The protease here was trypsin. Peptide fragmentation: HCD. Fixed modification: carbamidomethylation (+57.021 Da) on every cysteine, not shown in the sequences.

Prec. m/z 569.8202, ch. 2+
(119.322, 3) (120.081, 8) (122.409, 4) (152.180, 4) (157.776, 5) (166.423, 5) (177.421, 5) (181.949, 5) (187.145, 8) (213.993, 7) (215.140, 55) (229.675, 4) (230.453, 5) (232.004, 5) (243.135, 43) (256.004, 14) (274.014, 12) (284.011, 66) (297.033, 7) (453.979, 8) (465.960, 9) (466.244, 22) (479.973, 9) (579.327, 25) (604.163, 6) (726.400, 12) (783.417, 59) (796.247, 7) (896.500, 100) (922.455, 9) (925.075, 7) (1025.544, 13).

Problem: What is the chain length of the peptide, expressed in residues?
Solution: The peptide is 9 residues long.

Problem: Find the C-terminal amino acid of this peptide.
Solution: Arginine, symbol R.

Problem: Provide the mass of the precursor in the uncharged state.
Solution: 1137.626 Da, where the mass equals 2 times (m/z − 1.00728).

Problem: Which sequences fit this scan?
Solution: LELGFIQYR [very high]

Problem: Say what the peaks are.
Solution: [(120.08, "immonium F"), (215.14, "a2"), (243.14, "b2"), (466.24, "y3"), (579.33, "y4"), (726.40, "y5"), (783.42, "y6"), (896.50, "y7"), (1025.54, "y8")]

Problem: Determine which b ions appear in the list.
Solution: b2.